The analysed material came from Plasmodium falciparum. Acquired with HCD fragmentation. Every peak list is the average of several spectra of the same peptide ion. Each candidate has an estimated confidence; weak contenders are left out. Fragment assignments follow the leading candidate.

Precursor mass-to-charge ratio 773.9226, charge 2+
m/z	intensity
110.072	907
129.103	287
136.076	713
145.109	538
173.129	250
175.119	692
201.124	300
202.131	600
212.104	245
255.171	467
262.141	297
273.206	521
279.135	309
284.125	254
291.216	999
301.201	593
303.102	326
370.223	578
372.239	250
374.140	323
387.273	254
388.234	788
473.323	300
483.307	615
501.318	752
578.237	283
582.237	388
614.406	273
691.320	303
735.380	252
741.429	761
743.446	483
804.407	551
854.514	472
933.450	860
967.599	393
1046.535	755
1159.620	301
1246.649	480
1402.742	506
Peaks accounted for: 145.109 intact tag, 173.129 int SL-CO, 175.119 y1, 201.124 int SL, 202.131 b1, 273.206 a2, 301.201 b2, 370.223 b3-H2O, 388.234 b3, 473.323 a4, 483.307 b4-H2O, 501.318 b4, 578.237 y4, 614.406 b5, 691.320 y5, 743.446 b6, 804.407 y6, 933.450 y7, 1046.535 y8, 1159.620 y9, 1246.649 y10
Possible peptides:
1) [iTRAQ4plex]-GVSLIELINC[Carbamidomethyl]ER	99%
Theoretical neutral mass: 1545.8307 Da; Share of listed intensity explained: 56%